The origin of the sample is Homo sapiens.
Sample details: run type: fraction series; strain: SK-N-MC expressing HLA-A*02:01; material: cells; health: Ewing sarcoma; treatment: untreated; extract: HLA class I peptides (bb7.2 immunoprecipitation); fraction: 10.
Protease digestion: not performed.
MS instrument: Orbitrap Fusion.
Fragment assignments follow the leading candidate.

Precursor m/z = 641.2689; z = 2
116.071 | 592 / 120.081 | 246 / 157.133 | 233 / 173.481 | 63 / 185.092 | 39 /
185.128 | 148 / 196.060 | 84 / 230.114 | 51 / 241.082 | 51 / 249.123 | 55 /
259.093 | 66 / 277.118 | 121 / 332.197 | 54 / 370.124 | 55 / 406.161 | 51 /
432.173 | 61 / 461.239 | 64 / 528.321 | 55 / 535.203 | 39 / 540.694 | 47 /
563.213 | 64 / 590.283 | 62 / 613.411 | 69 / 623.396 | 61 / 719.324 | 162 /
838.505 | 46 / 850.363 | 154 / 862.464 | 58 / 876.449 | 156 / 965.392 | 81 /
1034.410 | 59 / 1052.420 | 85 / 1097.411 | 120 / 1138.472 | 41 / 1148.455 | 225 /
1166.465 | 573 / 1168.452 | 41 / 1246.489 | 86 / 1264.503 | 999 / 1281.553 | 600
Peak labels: 116.071 y(1) +P; 230.114 y(2) +N; 432.173 y(4) +DS; 563.213 y(5) +M; 1097.411 y(9); 185.128 b(2) +AL; 332.197 b(3) +F; 461.239 b(4) +E; 590.283 b(5) +E; 719.324 b(6) +E; 850.363 b(7) +M; 965.392 b(8) +D; 1052.420 b(9) +S; 1166.465 b(10) +N; 1034.410 b(9)-H2O; 1148.455 b(10)-H2O; 157.133 a(2); 1138.472 a(10); 241.082 EE-H2O internal; 249.123 FE-CO internal; 259.093 EE internal; 277.118 FE internal; 406.161 FEE internal; 535.203 FEEE internal; 120.081 F immonium
Shortlist:
- ALFEEEMDSNP (confidence 0.99)
Formula: C54H80N12O22S; Theoretical neutral mass: 1280.5231 Da; Error: +0.1 ppm; Matched intensity: 58%; Bonds covered: 9 of 10; Protein match: Solute carrier family 12 member 7 (SLC12A7, Q9Y666); Protein positions: 70-80; Observed mass: 1280.523 Da